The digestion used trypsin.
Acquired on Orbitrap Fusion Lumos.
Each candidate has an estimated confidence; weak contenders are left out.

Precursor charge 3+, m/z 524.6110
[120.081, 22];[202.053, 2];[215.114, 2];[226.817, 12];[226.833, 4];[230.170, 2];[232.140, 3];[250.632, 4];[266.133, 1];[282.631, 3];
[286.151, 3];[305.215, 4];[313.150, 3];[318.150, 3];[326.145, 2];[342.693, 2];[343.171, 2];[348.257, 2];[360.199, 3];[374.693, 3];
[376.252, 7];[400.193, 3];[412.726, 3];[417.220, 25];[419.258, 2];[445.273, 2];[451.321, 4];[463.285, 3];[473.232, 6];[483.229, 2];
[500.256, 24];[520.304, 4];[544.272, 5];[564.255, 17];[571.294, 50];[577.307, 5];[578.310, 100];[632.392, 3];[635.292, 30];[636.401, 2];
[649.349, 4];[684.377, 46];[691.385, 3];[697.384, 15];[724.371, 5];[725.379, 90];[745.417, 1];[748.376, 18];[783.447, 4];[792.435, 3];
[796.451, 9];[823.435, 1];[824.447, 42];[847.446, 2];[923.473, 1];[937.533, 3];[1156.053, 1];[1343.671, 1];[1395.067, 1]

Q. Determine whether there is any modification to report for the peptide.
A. Yes: a TMTpro tag on the N-terminus and oxidation on M8.

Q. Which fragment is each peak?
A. {"232.14": "y2", "360.20": "y3", "417.22": "y4", "564.26": "y5", "282.63": "y5^2", "635.29": "y6", "318.15": "y6^2", "748.38": "y7", "374.69": "y7^2", "847.45": "y8", "376.25": "b1", "463.29": "b2", "578.31": "b3", "725.38": "b4", "824.45": "b5", "937.53": "b6", "215.11": "y2-NH3", "343.17": "y3-NH3", "400.19": "y4-NH3", "500.26": "y5-CH4SO", "250.63": "y5-CH4SO^2", "571.29": "y6-CH4SO", "286.15": "y6-CH4SO^2", "684.38": "y7-CH4SO", "342.69": "y7-CH4SO^2", "783.45": "y8-CH4SO", "445.27": "b2-H2O", "348.26": "a1", "697.38": "a4", "796.45": "a5", "120.08": "immonium F", "305.22": "intact tag"}

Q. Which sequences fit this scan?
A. [+304.2071]-ASDFVLAM[+15.9949]GQGR
Probability: 99%

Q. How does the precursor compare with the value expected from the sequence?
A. Error +0.9 ppm vs. calculated m/z 524.6105.

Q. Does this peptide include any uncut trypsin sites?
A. Count: 0.

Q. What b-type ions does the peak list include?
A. b1, b2, b3, b4, b5 and b6.